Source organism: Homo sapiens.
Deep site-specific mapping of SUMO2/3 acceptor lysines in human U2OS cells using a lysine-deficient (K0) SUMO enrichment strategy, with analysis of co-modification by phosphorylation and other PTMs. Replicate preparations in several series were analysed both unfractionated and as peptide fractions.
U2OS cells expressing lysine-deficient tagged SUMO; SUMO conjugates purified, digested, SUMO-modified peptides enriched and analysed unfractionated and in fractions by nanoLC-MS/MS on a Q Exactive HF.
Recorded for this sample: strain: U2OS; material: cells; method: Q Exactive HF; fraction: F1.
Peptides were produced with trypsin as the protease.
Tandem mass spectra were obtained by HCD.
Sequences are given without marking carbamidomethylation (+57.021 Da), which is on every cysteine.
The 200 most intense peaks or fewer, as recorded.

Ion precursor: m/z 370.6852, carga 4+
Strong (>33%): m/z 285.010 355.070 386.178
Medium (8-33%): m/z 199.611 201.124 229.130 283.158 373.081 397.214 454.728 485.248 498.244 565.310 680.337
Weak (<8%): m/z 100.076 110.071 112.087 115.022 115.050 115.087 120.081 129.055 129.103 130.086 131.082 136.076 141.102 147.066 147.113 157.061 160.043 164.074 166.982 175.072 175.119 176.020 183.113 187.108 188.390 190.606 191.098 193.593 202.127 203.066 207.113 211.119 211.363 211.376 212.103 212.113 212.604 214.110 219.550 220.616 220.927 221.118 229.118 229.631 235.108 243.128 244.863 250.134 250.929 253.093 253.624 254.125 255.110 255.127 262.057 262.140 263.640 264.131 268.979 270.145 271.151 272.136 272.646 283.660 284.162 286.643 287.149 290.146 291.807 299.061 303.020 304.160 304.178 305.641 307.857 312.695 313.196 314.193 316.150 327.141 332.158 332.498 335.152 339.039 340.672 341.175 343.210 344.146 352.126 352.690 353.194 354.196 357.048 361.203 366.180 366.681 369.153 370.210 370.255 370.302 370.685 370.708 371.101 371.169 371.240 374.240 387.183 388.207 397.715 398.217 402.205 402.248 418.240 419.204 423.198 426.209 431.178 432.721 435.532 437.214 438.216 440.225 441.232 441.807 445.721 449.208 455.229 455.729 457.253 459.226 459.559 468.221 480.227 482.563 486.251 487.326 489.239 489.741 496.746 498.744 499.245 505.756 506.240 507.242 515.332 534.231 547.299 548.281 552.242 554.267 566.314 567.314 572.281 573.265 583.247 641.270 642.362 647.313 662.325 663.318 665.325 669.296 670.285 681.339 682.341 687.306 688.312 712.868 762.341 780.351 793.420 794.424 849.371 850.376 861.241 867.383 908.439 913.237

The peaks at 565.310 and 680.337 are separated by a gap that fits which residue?
With a residue mass of 115.027, aspartate (D) matches the gap of 115.027.

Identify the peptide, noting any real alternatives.
NRDVSDLDFRDK
Estimated confidence: 99%

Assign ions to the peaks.
147.113: y1, 262.140: y2, 418.240: y3, 565.310: y4, 283.158: y4++, 680.337: y5, 340.672: y5++, 793.420: y6, 397.214: y6++, 908.439: y7, 454.728: y7++, 498.244: y8++, 332.498: y8+++, 271.151: b2, 386.178: b3, 193.593: b3++, 485.248: b4, 243.128: b4++, 572.281: b5, 286.643: b5++, 687.306: b6, 129.103: y1-H2O, 130.086: y1-NH3, 547.299: y4-H2O, 548.281: y4-NH3, 662.325: y5-H2O, 332.158: y5-NH3++, 388.207: y6-H2O++, 445.721: y7-H2O++, 489.239: y8-H2O++, 254.125: b2-NH3, 468.221: b4-NH3, 554.267: b5-H2O, 669.296: b6-H2O, 670.285: b6-NH3, 335.152: b6-H2O++, 449.208: b8-H2O++, 457.253: a4, 366.180: precursor-H2O++++, 370.685: precursor++++, 175.072: int SD-CO, 187.108: int VS, 201.124: int DL-CO, 203.066: int SD, 229.118: int DL, 272.136: int RD, 304.178: int FR, 316.150: int SDL, 344.146: int DLD, 419.204: int DFR, 431.178: int SDLD, 534.231: int DFRD, 112.087: R-NH3 immonium, 120.081: F immonium, 202.127: int DL-CO iso1, 255.127: b2-NH3 iso1, 283.660: y4++ iso1, 284.162: y4++ iso2, 341.175: y5++ iso1, 387.183: b3 iso1, 397.715: y6++ iso1, 398.217: y6++ iso2, 455.229: y7++ iso1, 455.729: y7++ iso2, 486.251: b4 iso1, 489.741: y8-H2O++ iso1, 498.744: y8++ iso1, 499.245: y8++ iso2, 566.314: y4 iso1, 567.314: y4 iso2, 681.339: y5 iso1, 682.341: y5 iso2, 688.312: b6 iso1, 794.424: y6 iso1